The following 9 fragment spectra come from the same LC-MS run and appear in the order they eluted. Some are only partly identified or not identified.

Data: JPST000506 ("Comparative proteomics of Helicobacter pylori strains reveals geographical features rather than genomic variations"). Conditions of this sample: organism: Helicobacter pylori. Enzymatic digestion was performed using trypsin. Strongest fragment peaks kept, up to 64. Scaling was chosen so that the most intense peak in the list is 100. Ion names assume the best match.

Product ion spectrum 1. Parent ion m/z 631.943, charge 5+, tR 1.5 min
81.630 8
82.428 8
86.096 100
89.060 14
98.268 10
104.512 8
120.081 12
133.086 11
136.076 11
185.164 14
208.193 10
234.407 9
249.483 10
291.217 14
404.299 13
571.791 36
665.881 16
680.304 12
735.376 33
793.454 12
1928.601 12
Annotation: immonium L/I (86.096), b8++ (571.791), b11++ (735.376), y1+ (291.217), y2+ (404.299), y5+ (793.454), immonium F (120.081), immonium Y (136.076)
Peptide call: (itraq4)-RDFVDHIDLVDPVDGVVLVDPEYLK(itraq4) (60%); other (40%)

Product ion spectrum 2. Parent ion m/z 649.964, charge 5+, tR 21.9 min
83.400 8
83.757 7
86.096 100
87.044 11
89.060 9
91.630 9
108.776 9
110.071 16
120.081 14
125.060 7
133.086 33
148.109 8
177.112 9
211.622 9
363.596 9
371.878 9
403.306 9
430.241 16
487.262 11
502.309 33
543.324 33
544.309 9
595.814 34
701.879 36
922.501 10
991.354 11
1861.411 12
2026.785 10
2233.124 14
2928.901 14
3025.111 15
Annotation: immonium L/I (86.096), b11++ (595.814), y3+ (502.309), b4+ (543.324), immonium H (110.071), b3+ (430.241), y7++ (487.262), y15++ (922.501)
Peptide call: (itraq4)-DIGLPGVADAHIVLTNLTSQIGREEPNK(itraq4) (90%)
Matched intensity: 48%
Bond coverage: 6 of 27
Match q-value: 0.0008

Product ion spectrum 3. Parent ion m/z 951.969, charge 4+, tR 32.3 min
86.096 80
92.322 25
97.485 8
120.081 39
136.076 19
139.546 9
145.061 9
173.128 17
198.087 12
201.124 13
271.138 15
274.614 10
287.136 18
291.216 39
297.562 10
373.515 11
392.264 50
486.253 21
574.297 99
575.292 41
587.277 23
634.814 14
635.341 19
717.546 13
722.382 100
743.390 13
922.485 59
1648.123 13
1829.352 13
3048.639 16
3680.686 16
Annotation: y5+ (722.382), b4+ (574.297), immonium L/I (86.096), y2+ (392.264), y1+ (291.216), immonium F (120.081), immonium Y (136.076), QAS internal (287.136), SL-CO internal (173.128), AAQ internal (271.138), SL internal (201.124), SG internal (145.061)
Peptide call: (itraq4)-SNLDPSNVDSLFYAAQASQALSGC(cam)EISISNETK(itraq4) (60%); other (40%)

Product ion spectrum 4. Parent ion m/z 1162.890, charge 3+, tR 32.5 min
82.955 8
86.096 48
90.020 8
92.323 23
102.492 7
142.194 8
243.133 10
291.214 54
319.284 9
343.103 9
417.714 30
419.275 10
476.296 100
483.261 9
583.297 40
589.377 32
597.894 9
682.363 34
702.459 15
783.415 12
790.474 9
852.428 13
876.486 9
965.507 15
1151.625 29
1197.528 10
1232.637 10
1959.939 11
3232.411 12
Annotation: y3+ (476.296), y1+ (291.214), immonium L/I (86.096), b4+ (583.297), b5+ (682.363), y4+ (589.377), y10+ (1151.625), b8-H2O+ (965.507), y5+ (702.459), b7-H2O+ (852.428), b6+ (783.415), y2+ (419.275), EL internal (243.133)
Peptide call: (itraq4)-FAGYVTSIAATELEDDDDDYSSSTSLLGQK(itraq4) (90%)
Matched intensity: 70%
Bond coverage: 9 of 29
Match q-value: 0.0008

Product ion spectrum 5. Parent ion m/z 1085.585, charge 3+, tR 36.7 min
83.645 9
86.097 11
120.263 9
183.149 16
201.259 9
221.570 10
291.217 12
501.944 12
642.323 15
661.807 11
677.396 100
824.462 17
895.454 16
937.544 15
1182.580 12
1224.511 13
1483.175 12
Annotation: y5+ (677.396), y6+ (824.462), b8+ (895.454), y7+ (937.544), b5+ (642.323), y1+ (291.217), b11+ (1182.580), immonium L/I (86.097)
Peptide call: (itraq4)-EPEAAGPVGTEPTVETLEPLGVLFPSTTK(itraq4) (90%)
Matched intensity: 67%
Bond coverage: 7 of 28
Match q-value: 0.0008

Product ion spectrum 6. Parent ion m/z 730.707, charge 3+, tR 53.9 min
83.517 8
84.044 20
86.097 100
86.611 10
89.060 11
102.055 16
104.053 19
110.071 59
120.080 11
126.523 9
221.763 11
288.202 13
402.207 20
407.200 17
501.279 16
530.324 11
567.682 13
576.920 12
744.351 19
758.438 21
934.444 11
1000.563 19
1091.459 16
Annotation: immonium L/I (86.097), y6+ (758.438), immonium E-H2O (84.044), b3+ (402.207), y8+ (1000.563), immonium M (104.053), b6+ (744.351), immonium E (102.055), b4+ (501.279), b9+ (1091.459), y2+ (288.202), y4+ (530.324)
Peptide call: (itraq4)-ADAVQDSEMVELVELEIR (90%)
Matched intensity: 63%
Bond coverage: 8 of 17
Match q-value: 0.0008

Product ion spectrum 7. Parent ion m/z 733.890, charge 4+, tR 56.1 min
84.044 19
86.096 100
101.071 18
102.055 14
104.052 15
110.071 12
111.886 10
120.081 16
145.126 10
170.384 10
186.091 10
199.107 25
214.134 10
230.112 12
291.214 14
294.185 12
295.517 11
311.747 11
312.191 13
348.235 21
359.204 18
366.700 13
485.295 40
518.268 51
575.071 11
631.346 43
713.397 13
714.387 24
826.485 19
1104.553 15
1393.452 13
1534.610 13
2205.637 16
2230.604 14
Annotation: immonium L/I (86.096), b4+ (518.268), b5+ (631.346), y3+ (485.295), PT internal (199.107), b6-H2O+ (714.387), y2+ (348.235), immonium E-H2O (84.044), y6+ (826.485), immonium Q (101.071), immonium F (120.081), immonium M (104.052), y1+ (291.214), immonium E (102.055), y5+ (713.397), PTL internal (312.191), TQ internal (230.112), immonium H (110.071)
Peptide call: (itraq4)-ATSNLTQENMPTLFVESVLEVHGK(itraq4) (90%)
Matched intensity: 70%
Bond coverage: 7 of 23
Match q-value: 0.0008

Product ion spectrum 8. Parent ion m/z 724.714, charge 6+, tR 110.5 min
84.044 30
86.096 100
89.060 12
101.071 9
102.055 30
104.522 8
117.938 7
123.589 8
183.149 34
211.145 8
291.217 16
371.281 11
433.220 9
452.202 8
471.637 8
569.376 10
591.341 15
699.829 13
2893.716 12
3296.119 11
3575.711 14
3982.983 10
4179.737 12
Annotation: immonium L/I (86.096), IP-CO internal (183.149), immonium E (102.055), immonium E-H2O (84.044), y1+ (291.217), y3+ (591.341), y9++ (699.829), b2+ (371.281), b4+ (569.376), immonium Q (101.071), y5-NH3++ (433.220), IP internal (211.145)
Peptide call: (itraq4)-IIPTLEEGLQLPSPTATSQLPLESDAVEC(cam)LNYQHYK(itraq4) (60%); other (40%)

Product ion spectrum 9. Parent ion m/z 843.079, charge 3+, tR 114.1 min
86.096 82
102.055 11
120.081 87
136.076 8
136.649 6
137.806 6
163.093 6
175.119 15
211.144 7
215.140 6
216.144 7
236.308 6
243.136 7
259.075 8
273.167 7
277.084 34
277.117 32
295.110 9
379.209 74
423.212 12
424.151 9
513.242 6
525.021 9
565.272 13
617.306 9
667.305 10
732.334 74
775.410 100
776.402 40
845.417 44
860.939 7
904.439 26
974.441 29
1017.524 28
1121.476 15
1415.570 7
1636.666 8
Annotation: y7+ (775.410), immonium F (120.081), immonium L/I (86.096), y3+ (379.209), b5+ (732.334), b6+ (845.417), EM(ox) internal (277.084), FE internal (277.117), b7+ (974.441), y9+ (1017.524), y8+ (904.439), y1+ (175.119), b8+ (1121.476), y5+ (565.272), immonium E (102.055), EM(ox)F internal (424.151), M(ox)F internal (295.110), b4+ (617.306), EM(ox)-H2O internal (259.075), b1+ (273.167), PI internal (211.144), IE internal (243.136), IE-CO internal (215.140)
Peptide call: (itraq4)-QDQTDIEM(ox)FELLEPIADGFR (99%)
Matched intensity: 84%
Bond coverage: 12 of 19
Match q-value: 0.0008